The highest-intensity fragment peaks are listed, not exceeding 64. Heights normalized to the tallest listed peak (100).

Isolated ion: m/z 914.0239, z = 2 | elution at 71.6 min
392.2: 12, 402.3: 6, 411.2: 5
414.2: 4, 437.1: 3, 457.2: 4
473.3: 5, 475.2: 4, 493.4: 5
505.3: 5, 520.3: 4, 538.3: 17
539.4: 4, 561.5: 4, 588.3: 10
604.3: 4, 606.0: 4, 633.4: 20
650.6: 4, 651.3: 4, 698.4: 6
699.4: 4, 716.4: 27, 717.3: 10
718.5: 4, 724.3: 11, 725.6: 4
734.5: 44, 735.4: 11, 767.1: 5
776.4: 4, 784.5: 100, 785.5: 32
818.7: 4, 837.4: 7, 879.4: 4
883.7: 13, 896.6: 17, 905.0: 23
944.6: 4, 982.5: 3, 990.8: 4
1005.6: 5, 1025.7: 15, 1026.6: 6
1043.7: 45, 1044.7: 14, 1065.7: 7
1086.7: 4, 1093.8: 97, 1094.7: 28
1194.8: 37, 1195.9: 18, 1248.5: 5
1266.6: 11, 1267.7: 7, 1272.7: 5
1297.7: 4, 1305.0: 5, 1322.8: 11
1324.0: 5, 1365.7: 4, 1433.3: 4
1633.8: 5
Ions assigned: 402.3 y3 | 784.5 y7 | 883.7 y8 | 1093.8 y10 | 1194.8 y11 | 1322.8 y12 | 392.2 b3 | 505.3 b4 | 633.4 b5 | 734.5 b6 | 944.6 b8 | 1043.7 b9 | 1305.0 y12-H2O | 767.1 y14-H2O 2+ | 716.4 b6-H2O | 1025.7 b9-H2O | 905.0 parent-H2O 2+ | 717.3 b6-H2O 13C | 735.4 b6 13C | 785.5 y7 13C | 1044.7 b9 13C | 1094.7 y10 13C | 1195.9 y11 13C | 1324.0 y12 13C
Proposed peptide: YLDLQTPIVPATLLNR (confident, 99%)
Modifications: none; Chemical formula: C84H139N21O24; Calculated monoisotopic mass: 1826.0302 Da; Share of listed intensity explained: 73%; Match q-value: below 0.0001; Observed mass: 1826.033 Da; Order not fixed by the main ion series: Y1-D3, P7-I8, P10-L13, L14-R16

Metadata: The sample derives from Cutibacterium granulosum DSM 20700. Protein digestion was performed with trypsin. The mass spectrometer used was Orbitrap Fusion Lumos, with CID as the fragmentation method. Fragment masses are of low resolution, good to about 0.5 m/z.